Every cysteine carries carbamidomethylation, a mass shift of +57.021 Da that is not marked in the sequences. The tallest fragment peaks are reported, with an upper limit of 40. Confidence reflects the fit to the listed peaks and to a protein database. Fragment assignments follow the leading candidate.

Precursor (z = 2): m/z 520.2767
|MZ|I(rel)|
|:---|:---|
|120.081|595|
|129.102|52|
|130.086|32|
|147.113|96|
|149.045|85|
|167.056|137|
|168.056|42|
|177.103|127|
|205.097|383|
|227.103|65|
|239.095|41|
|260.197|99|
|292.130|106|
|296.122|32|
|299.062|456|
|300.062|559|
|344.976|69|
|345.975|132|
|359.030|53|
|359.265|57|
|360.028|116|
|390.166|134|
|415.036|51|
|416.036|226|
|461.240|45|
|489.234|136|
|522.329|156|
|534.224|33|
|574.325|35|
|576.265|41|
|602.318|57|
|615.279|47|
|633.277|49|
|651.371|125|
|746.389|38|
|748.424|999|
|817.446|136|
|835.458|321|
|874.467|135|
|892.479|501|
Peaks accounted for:
- 147.11: y1 +K
- 260.20: y2 +L
- 359.27: y3 +V
- 522.33: y4 +Y
- 651.37: y5 +E
- 748.42: y6 +P
- 835.46: y7 +S
- 892.48: y8 +G
- 205.10: b2 +FG
- 292.13: b3 +S
- 129.10: y1-H2O
- 130.09: y1-NH3
- 817.45: y7-H2O
- 874.47: y8-H2O
- 177.10: a2
- 227.10: PE internal
- 390.17: PEY internal
- 489.23: PEYV internal
- 602.32: PEYVL internal
- 120.08: imm F
Shortlist:
  FGSPEYVLK - 0.99
Cleavages seen: 8 of 8
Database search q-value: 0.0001
Organism: Trichoplusia ni
Measured neutral mass: 1038.539 Da
Order not shown by the fragments: none

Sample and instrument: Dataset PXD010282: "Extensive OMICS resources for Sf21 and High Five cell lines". The study covers Spodoptera frugiperda and Trichoplusia ni. Sample details: strain: High Five; material: cells; extract: tryptic peptides, high pH reversed-phase prefractionated; method: MaxQuant Andromeda peak list, HCD FTMS. The proteins had been digested by trypsin. Fragment peaks have been charge-reduced to 1+ wherever their charge could be determined.